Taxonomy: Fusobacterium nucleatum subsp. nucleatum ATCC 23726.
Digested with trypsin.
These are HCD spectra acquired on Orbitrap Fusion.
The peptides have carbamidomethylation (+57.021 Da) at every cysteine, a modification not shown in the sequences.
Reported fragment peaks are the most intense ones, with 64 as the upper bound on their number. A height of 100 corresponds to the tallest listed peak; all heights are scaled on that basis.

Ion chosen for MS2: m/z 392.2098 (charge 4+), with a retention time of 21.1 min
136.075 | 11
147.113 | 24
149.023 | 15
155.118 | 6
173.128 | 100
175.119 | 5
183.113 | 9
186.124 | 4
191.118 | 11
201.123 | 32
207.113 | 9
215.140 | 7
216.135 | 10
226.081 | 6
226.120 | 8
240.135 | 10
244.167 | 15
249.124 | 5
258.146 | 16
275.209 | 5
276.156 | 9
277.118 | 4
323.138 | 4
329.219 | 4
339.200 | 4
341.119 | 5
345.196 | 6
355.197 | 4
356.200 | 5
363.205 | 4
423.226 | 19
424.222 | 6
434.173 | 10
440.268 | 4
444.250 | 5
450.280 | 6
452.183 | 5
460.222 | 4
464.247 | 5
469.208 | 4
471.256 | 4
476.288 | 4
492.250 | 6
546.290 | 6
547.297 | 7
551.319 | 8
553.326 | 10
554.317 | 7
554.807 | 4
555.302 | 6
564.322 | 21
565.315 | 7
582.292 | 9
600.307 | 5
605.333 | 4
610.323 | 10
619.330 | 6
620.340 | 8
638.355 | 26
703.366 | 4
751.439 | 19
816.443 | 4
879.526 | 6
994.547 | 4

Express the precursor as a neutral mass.
The expression (m/z − 1.00728) × 4 evaluates to 1564.810 Da.

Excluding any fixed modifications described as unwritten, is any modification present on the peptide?
No reportable modification.

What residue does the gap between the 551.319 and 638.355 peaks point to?
Observed 87.036, residue mass 87.032, matched to serine (S).

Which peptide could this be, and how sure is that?
- GASLENDKISKFEK (0.99)

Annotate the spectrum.
147.113 → y1
258.146 → y2-H2O
276.156 → y2
329.219 → int. KIS
345.196 → int. SKF-H2O
363.205 → int. SKF
423.226 → y3
440.268 → y7^2+
444.250 → int. DKIS
471.256 → int. NDKI
476.288 → int. ISKF
492.250 → int. SKFE
546.290 → y9-NH3^2+
551.319 → y4
554.807 → y9^2+
610.323 → y10-H2O^2+
619.330 → y10^2+
620.340 → y5-H2O
638.355 → y5
751.439 → y6
879.526 → y7
994.547 → y8

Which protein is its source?
Fructose-1,6-bisphosphatase (glpX, D5RCD7), residues 250 to 263.